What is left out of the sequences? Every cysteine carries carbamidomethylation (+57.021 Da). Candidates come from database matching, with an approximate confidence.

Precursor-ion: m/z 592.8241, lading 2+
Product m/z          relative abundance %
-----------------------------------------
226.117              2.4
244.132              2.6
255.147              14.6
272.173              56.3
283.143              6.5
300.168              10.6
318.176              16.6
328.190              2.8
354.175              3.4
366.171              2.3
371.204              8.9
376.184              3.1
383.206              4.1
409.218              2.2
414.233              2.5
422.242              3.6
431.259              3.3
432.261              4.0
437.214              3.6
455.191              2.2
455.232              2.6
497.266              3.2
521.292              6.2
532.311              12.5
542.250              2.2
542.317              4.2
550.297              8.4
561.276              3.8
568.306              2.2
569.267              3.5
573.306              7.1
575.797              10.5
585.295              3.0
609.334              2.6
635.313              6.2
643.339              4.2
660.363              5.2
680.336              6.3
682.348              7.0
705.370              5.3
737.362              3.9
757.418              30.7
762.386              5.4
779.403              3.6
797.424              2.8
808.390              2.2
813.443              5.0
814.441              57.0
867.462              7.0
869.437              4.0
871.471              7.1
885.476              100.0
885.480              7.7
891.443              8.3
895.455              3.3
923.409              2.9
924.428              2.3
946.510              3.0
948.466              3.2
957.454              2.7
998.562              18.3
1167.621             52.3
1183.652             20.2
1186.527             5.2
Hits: {"WLAGPQTINGK": "99%"}
Mods: none
Chemical formula: C54H85N15O15
Calculated mass: 1183.6350 Da
Backbone bonds with an ion: 8 of 10
From protein: Proline iminopeptidase (CCNA_00357, A0A0H3C4C7)
Position in protein: 273-283
Residues the ladder does not order: N9-K11
Fragment assignments: 814.441 = y8; 272.173 = a2; 757.418 = y7; 998.562 = y10; 318.176 = y3; 532.311 = y5; 300.168 = b2; 371.204 = b3; 885.480 = y9; 867.462 = b8; 660.363 = y6; 643.339 = y6-NH3; 737.362 = b7-NH3; 354.175 = internal-AGPQ; 431.259 = y4; 797.424 = y8-NH3; 414.233 = y4-NH3; 226.117 = internal-AGP

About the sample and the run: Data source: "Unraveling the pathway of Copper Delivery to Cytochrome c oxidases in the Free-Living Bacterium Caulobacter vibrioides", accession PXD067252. The sample comes from Caulobacter vibrioides NA1000. Sample details: strain: NA1000; material: whole cells. The protease used was trypsin. Instrument of acquisition: timsTOF Pro.